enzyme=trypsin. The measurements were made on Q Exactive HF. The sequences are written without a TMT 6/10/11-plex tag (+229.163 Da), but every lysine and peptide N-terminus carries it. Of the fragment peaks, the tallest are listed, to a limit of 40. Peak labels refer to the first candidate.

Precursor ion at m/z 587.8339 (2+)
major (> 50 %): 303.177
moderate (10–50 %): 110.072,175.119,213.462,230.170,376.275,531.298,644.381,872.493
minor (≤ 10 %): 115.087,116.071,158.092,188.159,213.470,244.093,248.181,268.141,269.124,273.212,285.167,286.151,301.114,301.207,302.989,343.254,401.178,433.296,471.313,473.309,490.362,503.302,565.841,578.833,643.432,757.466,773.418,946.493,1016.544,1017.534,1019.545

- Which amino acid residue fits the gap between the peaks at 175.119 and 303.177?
  Here the gap is 128.058, a match for glutamine (Q) with its residue mass of 128.059.

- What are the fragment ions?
  175.119	y1
303.177	y2
773.418	y6
301.207	b1
531.298	b3
644.381	b4
757.466	b5
872.493	b6
158.092	y1-NH3
285.167	y2-H2O
286.151	y2-NH3
401.178	y3-NH3
273.212	a1
503.302	a3
578.833	precursor-H2O²⁺
244.093	DQ internal
230.170	cleaved tag

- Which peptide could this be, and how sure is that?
  * ATELIDQR, 0.99

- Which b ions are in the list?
  b1, b3, b4, b5 and b6.